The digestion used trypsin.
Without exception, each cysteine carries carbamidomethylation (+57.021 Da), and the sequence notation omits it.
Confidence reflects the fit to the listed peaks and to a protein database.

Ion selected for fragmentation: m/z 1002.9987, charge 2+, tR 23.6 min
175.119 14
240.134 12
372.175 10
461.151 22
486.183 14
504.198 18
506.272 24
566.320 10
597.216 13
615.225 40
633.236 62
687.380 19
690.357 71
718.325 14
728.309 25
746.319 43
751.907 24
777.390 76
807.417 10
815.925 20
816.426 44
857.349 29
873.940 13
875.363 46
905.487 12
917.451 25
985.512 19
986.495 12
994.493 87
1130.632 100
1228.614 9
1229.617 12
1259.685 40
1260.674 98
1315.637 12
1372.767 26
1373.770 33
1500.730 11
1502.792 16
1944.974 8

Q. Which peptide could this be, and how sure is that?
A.
1) ATSDEEIEKPKSPSPFSR	95%
2) ATSDEEIEPKKSPSPFSR	5%

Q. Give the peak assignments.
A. [(175.119, "y1 +R"), (506.272, "y4 +PFS"), (690.357, "y6 +PS"), (777.390, "y7 +S"), (905.487, "y8 +K"), (1130.632, "y10 +KP"), (1259.685, "y11 +E"), (1372.767, "y12 +I"), (815.925, "y14++ +EE"), (504.198, "b5"), (633.236, "b6 +E"), (746.319, "b7 +I"), (875.363, "b8 +E"), (1228.614, "b11 +KPK"), (1315.637, "b12 +S"), (985.512, "y9-NH3"), (807.417, "y14-NH3++"), (486.183, "b5-H2O"), (615.225, "b6-H2O"), (728.309, "b7-H2O"), (857.349, "b8-H2O"), (718.325, "a7"), (994.493, "prec-NH3++"), (372.175, "int. EEI"), (461.151, "int. SDEE"), (1229.617, "b11 isotope"), (1373.770, "y12 isotope")]

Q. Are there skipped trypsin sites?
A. No cut occurred after K11, so the count is 1.

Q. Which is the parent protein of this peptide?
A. PH domain-containing protein (SMACR_00211, A0A8S9A1B3), residues 437 to 454.